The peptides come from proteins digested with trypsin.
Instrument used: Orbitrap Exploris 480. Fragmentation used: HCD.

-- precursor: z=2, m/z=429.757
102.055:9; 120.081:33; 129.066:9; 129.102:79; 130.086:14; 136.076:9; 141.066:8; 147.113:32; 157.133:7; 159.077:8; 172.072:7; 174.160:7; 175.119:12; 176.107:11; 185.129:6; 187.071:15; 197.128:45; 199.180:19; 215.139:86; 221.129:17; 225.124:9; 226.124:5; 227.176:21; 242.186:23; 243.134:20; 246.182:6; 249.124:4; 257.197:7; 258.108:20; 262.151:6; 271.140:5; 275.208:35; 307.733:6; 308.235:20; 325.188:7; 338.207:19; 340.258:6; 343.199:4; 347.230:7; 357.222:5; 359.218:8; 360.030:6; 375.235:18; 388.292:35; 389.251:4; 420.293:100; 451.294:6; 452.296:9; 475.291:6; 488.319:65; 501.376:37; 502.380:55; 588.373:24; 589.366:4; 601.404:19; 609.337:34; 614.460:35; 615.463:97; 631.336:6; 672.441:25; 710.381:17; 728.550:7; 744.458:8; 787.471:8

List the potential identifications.
ADAILISR
Reliability: 0.99

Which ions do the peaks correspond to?
| m/z | ion |
|---|---|
| 159.077 | a_2 |
| 175.119 | y_1 |
| 187.071 | b_2 |
| 258.108 | b_3 |
| 262.151 | y_2 |
| 357.222 | y_3-H2O |
| 375.235 | y_3 |
| 488.319 | y_4 |
| 601.404 | y_5 |
| 672.441 | y_6 |
| 787.471 | y_7 |

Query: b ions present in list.
b2 and b3.

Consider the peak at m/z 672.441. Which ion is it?
m/z 672.441 = y_6; the last 6 residues (AILISR), charge 1+.

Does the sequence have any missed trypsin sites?
There are none.